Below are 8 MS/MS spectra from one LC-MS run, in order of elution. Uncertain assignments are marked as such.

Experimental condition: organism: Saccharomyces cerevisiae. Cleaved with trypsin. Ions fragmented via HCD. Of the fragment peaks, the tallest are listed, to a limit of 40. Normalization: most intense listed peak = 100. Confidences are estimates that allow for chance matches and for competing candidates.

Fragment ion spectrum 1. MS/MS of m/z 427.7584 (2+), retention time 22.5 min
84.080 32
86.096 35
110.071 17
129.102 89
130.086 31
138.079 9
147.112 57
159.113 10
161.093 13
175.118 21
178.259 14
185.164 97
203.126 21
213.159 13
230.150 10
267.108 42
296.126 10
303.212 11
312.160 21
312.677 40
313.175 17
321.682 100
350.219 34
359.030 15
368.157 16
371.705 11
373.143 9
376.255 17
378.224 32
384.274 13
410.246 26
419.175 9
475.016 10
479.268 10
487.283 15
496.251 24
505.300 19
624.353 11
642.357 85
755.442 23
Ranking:
#1 VIHETKK	0.98
PTMs: none
Calculated monoisotopic mass: 853.5022 Da
Backbone bonds with an ion: 5 of 6
Fragment assignments: 321.68 [y5^2], 185.16 [a2], 129.10 [y1-18], 642.36 [y5], 147.11 [y1], 267.11 [int. HE], 312.68 [y5-18^2], 86.10 [L/I immonium], 350.22 [b3], 84.08 [K-17 immonium], 378.22 [y6^2], 130.09 [y1-17], 496.25 [int. HETK], 755.44 [y6], 505.30 [y4], 376.26 [y3], 110.07 [H immonium], 368.16 [int. HET], 487.28 [y4-18], 213.16 [b2], 624.35 [y5-18], 230.15 [int. TK]

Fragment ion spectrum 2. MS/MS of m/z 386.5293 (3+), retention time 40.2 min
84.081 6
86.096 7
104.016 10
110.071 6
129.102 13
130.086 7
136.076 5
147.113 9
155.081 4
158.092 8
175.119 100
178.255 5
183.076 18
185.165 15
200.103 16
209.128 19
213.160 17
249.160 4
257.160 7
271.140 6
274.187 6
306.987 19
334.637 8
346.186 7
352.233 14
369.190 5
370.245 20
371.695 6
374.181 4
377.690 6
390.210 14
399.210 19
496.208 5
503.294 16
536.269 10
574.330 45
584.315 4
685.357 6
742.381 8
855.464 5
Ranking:
#1 C[+71.0371]QISAHSNVK	0.90
Fragment assignments: 129.10 [y1-18], 147.11 [y1], 742.38 [y7], 86.10 [L/I immonium], 130.09 [y1-17], 84.08 [K-17 immonium], 371.70 [y7^2], 110.07 [H immonium], 855.46 [y8], 584.32 [y5]

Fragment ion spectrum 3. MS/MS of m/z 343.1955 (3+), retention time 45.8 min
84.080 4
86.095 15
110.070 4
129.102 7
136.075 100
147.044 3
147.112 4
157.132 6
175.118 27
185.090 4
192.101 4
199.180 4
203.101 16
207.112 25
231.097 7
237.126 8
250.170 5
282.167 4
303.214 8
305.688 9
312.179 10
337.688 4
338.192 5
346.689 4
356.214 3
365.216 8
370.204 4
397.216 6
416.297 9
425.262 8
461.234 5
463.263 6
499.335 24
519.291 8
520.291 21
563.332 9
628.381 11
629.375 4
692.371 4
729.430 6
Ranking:
#1 M(+15.99)KDLVIHR	0.90
PTMs: oxidation on M1
Calculated monoisotopic mass: 1026.5644 Da
Backbone bonds with an ion: 3 of 7
Fragment assignments: 175.12 [y1], 86.10 [L/I immonium], 312.18 [y2], 425.26 [y3], 84.08 [K-17 immonium], 110.07 [H immonium]

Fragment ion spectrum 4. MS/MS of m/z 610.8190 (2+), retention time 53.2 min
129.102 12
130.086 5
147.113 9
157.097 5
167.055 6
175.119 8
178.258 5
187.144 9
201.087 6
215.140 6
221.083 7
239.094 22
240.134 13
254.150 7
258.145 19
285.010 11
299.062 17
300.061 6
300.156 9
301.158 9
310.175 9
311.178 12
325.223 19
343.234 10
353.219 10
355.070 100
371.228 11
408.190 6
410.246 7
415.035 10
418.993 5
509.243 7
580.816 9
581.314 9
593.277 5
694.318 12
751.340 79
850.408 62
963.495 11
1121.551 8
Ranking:
#1 VGTIVGGQTSC[+71.0371]K	0.90
Fragment assignments: 751.34 [y7], 850.41 [y8], 258.15 [b3], 240.13 [b3-18], 694.32 [y6], 129.10 [a2], 963.50 [y9], 371.23 [b4], 353.22 [b4-18], 343.23 [a4], 147.11 [y1], 187.14 [int. TI-28], 1121.55 [y11], 509.24 [y4], 215.14 [int. TI], 408.19 [y3], 130.09 [y1-17], 157.10 [b2]

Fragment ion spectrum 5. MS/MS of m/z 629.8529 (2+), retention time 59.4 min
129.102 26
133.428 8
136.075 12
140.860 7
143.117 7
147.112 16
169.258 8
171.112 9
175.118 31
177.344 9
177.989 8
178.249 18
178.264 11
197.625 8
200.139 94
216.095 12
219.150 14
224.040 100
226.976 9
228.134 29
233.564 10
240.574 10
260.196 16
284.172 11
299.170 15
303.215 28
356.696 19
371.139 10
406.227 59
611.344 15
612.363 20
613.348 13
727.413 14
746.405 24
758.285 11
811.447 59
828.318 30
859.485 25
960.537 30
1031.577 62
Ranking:
#1 NIATIDVEQKK	0.99
PTMs: none
Calculated monoisotopic mass: 1257.6929 Da
Backbone bonds with an ion: 5 of 10
Fragment assignments: 200.14 [a2], 1031.58 [y9], 960.54 [y8], 228.13 [b2], 129.10 [y1-18], 859.49 [y7], 746.41 [y6], 147.11 [y1], 299.17 [b3]

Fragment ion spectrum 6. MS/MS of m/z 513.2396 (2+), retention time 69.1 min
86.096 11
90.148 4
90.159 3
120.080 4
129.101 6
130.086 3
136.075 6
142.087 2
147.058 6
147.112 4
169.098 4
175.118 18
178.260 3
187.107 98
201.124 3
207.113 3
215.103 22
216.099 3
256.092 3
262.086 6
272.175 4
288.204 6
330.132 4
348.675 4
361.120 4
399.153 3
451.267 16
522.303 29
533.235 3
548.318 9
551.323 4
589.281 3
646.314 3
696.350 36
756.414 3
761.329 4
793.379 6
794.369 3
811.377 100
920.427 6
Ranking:
#1 DVDC[+71.0371]AYLR	0.90
Fragment assignments: 811.38 [y6], 187.11 [a2], 696.35 [y5], 522.30 [y4], 215.10 [b2], 175.12 [y1], 451.27 [y3], 86.10 [L/I immonium], 288.20 [y2], 136.08 [Y immonium], 348.68 [y5^2], 330.13 [b3], 361.12 [int. DC[+71.0371]A]

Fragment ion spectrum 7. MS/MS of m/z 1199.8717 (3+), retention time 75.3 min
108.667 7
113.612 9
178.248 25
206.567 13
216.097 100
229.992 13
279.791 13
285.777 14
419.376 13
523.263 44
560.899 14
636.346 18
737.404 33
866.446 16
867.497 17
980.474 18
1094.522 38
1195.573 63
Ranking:
#1 TNLPSSSSC[+71.0371]ASHATVNTEDDSNLTNNETISNFR	0.90
Fragment assignments: 216.10 [b2], 1195.57 [y10], 523.26 [y4], 1094.52 [y9], 737.40 [y6], 636.35 [y5], 980.47 [y8], 866.45 [y7]

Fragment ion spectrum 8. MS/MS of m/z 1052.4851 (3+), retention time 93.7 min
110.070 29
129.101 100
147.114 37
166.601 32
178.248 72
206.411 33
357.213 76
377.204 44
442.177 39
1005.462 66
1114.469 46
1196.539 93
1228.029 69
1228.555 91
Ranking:
#1 LKDWSAPFNSTIEM(+15.99)TFHESQEFHETK	0.60
#2 another sequence or form	0.40
Fragment assignments: 129.10 [y1-18], 357.21 [b3], 1228.03 [y20^2], 1005.46 [y8], 377.20 [y3], 147.11 [y1], 110.07 [H immonium]